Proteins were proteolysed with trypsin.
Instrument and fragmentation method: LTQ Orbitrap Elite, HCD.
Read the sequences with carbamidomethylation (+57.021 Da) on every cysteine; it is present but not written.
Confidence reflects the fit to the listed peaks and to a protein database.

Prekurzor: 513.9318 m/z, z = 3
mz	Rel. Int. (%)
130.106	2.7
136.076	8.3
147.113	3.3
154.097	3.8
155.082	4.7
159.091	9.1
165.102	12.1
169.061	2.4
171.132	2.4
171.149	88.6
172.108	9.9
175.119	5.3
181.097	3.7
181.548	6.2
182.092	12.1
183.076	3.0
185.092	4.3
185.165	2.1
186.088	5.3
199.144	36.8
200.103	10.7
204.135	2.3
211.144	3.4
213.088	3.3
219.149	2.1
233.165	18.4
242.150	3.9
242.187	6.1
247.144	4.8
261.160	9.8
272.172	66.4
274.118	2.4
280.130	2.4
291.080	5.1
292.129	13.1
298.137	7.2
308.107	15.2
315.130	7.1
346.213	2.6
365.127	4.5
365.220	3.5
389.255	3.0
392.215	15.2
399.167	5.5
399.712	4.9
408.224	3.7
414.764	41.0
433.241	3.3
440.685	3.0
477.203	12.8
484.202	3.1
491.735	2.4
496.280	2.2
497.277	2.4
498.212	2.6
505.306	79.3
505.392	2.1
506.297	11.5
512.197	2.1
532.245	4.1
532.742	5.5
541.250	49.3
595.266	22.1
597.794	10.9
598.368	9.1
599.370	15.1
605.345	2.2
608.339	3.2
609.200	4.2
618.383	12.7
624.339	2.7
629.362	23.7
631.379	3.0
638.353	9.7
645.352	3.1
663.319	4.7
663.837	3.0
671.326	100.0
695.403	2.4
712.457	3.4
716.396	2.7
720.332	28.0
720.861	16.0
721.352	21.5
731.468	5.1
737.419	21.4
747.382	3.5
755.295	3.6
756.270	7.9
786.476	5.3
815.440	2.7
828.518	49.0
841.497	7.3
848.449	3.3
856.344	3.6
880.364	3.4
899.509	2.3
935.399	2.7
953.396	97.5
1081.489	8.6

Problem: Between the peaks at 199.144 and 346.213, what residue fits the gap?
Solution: A gap of 147.069 fits phenylalanine (F), residue mass 147.068.

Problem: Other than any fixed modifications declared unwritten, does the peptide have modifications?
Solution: None.

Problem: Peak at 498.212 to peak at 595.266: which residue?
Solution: Observed difference: 97.054. Matching residue: proline (P). Residue mass: 97.053.

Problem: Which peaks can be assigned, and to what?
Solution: 175.12 y1, 498.21 y3, 595.27 y4, 298.14 y4^2+, 755.30 y5, 856.34 y6, 953.40 y7, 477.20 y7^2+, 1081.49 y8, 541.25 y8^2+, 597.79 y9^2+, 671.33 y10^2+, 720.86 y11^2+, 199.14 b2, 346.21 b3, 532.25 y8-H2O^2+, 532.74 y8-NH3^2+, 171.15 a2, 219.15 internal VF-CO, 233.17 internal FI-CO, 242.19 internal IK, 247.14 internal VF, 261.16 internal FI, 389.26 internal FIK, 136.08 imm Y

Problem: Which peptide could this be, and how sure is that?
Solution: VVFIKPTCPYCR - 0.99